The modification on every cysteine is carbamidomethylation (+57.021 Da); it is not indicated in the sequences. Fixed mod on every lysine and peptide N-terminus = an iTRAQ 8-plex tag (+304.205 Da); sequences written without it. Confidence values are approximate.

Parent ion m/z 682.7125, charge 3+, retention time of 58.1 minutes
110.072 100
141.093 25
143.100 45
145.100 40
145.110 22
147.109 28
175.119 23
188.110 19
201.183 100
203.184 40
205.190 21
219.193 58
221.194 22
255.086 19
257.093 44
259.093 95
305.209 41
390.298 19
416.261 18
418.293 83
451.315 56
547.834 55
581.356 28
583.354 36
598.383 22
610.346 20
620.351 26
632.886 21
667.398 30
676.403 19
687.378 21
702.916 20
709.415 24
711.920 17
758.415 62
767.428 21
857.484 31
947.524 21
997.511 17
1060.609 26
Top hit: FGTVLTEHVAAAELGAR
Conf.: strong, 90%
Calculated mass: 2045.1212 Da
Share of listed intensity explained: 21%
Cleavages seen: 7 of 16
Protein's organism: Homo sapiens
Residues whose order the peaks leave open: F1-T3, L5-H8, A11-E13, L14-A16
What each peak is: y(1) at 175.119; y(4) at 416.261; y(7) at 687.378; y(8) at 758.415; y(9) at 857.484; b(3) at 610.346; b(4) at 709.415; imm H at 110.072

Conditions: Source organism: Homo sapiens. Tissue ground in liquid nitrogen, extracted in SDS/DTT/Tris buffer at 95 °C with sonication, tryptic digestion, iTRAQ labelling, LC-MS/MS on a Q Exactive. Experimental condition: material: uterosacral ligament connective tissue. Digestion enzyme: trypsin. Instrument of acquisition: Q Exactive.